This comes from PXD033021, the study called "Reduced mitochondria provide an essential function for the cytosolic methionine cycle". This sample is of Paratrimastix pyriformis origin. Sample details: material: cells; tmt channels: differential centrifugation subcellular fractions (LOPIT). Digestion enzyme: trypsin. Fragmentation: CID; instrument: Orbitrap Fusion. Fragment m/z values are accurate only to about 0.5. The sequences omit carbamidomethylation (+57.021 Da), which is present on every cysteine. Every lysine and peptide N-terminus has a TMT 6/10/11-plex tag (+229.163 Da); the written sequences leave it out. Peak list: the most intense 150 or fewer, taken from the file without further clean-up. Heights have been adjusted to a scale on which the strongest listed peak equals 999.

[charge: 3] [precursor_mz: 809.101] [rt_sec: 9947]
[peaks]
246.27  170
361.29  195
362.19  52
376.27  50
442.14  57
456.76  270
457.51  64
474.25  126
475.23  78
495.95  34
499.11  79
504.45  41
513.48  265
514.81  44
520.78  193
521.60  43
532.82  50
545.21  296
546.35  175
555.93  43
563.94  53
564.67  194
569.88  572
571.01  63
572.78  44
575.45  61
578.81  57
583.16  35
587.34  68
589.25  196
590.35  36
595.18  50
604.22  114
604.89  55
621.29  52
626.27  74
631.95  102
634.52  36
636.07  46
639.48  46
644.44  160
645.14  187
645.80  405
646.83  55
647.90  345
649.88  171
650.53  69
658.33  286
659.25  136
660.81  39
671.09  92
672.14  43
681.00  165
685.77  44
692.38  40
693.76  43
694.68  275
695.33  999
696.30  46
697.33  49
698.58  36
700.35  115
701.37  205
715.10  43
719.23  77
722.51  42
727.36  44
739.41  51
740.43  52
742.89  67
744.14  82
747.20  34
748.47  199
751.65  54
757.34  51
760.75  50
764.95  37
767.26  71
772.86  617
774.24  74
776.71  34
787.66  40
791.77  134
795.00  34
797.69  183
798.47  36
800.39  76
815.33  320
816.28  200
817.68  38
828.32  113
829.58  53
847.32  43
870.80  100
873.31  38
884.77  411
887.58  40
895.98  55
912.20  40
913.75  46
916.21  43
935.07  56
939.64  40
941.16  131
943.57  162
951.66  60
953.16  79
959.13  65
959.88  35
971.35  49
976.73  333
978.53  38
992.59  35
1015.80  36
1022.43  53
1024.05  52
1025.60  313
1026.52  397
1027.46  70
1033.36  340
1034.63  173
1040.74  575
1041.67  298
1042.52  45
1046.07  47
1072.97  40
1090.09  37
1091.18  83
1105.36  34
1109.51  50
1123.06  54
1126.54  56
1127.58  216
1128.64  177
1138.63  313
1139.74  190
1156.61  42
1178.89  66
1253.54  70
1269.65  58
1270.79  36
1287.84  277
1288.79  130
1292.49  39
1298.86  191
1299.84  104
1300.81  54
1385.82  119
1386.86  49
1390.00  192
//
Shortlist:
* ELDIN(deam)PLLCSPDGILALDAR - good, 95%
Elemental formula: C103[13C]4H178N25[15N]O35S
Calculated mass: 2424.2773 Da
Share of listed intensity explained: 40%
From protein: Acetyl-CoA synthetase (PAPYR_1269, A0ABQ8UX06)
Measured neutral mass: 2424.281 Da
Residues whose order the peaks leave open: E1-D3, P6-L7, D12-I14, A19-R20
Peaks accounted for:
246.27 → y2
361.29 → y3
362.19 → y3+i
474.25 → y4
520.78 → y10²⁺
545.21 → y5
564.67 → y11²⁺
569.88 → b8²⁺
587.34 → b3
644.44 → y12²⁺
658.33 → y6
659.25 → y6+i
700.35 → b4
748.47 → y14-H2O²⁺
815.33 → b5
816.28 → b5+i
828.32 → y8 or b13²⁺
884.77 → b14²⁺
941.16 → b15²⁺
943.57 → y9
976.73 → b16²⁺
1025.60 → b7
1033.36 → b17²⁺
1040.74 → y10
1041.67 → y10+i
1127.58 → y11
1128.64 → y11+i
1138.63 → b8
1139.74 → b8+i
1298.86 → b9
1299.84 → b9+i
1385.82 → b10
1386.86 → b10+i